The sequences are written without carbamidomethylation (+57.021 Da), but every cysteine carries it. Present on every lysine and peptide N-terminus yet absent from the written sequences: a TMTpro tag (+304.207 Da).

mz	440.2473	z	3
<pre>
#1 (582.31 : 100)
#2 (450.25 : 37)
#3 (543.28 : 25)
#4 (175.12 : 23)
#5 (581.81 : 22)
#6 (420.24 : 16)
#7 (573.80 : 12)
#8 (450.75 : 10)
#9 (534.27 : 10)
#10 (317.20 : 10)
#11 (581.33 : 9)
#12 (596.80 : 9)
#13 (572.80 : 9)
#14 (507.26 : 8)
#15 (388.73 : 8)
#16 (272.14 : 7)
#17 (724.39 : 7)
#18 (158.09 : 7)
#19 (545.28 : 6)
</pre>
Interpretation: DSLRPEAAR
Conf.: 98%
PTMs: only the fixed ones; Calculated mass: 1317.7326 Da; Mass error: -9.5 ppm; Explained intensity: 45%; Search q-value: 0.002; Protein's organism: Homo sapiens; Precursor neutral mass: 1317.720 Da; Order taken from the database: L3-R4, P5-E6
Ion assignments: 450.25 is y8++, 543.28 is y5+, 175.12 is y1+, 420.24 is b1+, 317.20 is y3+, 572.80 is b8++, 507.26 is b2+, 388.73 is b4++, 272.14 is y5++, 158.09 is y1-NH3+

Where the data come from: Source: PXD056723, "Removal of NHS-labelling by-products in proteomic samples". Organisms in this study: Homo sapiens and Bos taurus. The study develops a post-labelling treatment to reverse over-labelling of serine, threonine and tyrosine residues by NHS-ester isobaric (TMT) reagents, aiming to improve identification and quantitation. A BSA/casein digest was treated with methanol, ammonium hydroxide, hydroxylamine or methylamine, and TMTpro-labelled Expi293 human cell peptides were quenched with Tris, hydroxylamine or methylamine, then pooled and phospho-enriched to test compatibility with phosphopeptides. Conditions of this sample: strain: Expi293; material: cell line tryptic peptides; treatment: Tris quench. Peptides were generated by digestion with trypsin. These are HCD spectra acquired on Orbitrap Ascend.